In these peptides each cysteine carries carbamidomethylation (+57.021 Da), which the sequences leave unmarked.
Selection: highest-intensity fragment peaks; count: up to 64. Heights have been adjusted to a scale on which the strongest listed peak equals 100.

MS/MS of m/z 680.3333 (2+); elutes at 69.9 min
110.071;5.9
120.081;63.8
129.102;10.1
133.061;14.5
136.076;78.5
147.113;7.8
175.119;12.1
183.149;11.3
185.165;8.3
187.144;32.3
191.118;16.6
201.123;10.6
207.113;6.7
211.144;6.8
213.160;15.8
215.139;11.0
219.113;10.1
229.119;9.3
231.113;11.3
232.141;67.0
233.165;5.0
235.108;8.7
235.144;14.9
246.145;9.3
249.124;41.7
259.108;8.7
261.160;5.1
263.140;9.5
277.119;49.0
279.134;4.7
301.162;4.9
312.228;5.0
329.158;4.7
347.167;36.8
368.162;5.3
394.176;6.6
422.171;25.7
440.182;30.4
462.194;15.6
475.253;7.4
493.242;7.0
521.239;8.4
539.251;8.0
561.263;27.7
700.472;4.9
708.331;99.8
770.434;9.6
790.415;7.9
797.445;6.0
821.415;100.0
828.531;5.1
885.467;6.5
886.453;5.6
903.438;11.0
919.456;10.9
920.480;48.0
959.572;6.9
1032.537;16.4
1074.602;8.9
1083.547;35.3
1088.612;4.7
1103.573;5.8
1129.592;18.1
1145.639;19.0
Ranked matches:
  EFYVIFVDN[+0.9840]GR	firm, 99%
Formula: C64H90N14O19
Theoretical neutral mass: 1358.6507 Da
Bond coverage: 9 of 10
Order taken from the database: E1-F2
Peak identities: 821.42 [y(7)], 708.33 [y(6)], 136.08 [Imm-Y], 232.14 [y(2)], 120.08 [Imm-F], 277.12 [b(2)], 920.48 [y(8)], 249.12 [a(2)], 347.17 [y(3)], 1083.55 [y(9)], 440.18 [b(3)], 561.26 [y(5)], 422.17 [b(3)-H2O], 213.16 [internal VI], 462.19 [y(4)], 235.14 [internal YV-CO], 175.12 [y(1)], 263.14 [internal YV], 259.11 [b(2)-H2O], 521.24 [b(4)-H2O], 185.17 [internal VI-CO], 539.25 [b(4)], 475.25 [internal IFVD], 261.16 [internal IF], 233.17 [internal IF-CO], 329.16 [y(3)-H2O]

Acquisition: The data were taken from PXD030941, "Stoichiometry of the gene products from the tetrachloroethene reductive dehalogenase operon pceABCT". enzyme=trypsin. Recorded on Orbitrap Exploris 480.